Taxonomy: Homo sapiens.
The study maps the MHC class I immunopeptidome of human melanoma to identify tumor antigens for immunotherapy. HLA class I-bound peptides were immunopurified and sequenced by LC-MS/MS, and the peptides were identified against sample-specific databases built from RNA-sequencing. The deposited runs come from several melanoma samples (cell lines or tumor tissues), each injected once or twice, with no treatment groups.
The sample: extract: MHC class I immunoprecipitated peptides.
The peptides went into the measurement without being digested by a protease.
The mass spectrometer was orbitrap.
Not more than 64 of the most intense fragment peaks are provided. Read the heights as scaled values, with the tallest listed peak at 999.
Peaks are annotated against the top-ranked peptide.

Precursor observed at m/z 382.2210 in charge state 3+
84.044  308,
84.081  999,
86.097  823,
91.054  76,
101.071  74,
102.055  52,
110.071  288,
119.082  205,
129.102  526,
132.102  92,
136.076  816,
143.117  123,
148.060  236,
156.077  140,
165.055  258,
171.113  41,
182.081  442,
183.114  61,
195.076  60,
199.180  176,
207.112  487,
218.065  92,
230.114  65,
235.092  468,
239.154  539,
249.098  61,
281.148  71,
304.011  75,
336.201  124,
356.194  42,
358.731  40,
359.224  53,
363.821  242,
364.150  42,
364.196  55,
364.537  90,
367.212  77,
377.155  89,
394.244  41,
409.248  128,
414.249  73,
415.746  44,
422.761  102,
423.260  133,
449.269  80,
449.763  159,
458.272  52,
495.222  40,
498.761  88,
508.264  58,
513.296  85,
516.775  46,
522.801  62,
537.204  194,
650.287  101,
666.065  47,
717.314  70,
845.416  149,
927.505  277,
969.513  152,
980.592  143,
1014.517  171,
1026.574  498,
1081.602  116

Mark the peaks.
84.081 is imm K-17 | 86.097 is imm L/I | 136.076 is imm Y | 1026.574 is y8-17 | 182.081 is y1 | 84.044 is imm Q-17 | 110.071 is imm H | 449.763 is y7-17^2+ | 409.248 is y3 | 101.071 is imm Q | 281.148 is y2 | 230.114 is b2 | 458.272 is y7^2+ | 394.244 is y6^2+ | 495.222 is b4

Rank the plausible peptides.
- TQQHLKKVY: high

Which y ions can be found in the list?
y1, y2, y3, y6 and y7.

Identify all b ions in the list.
b2 and b4.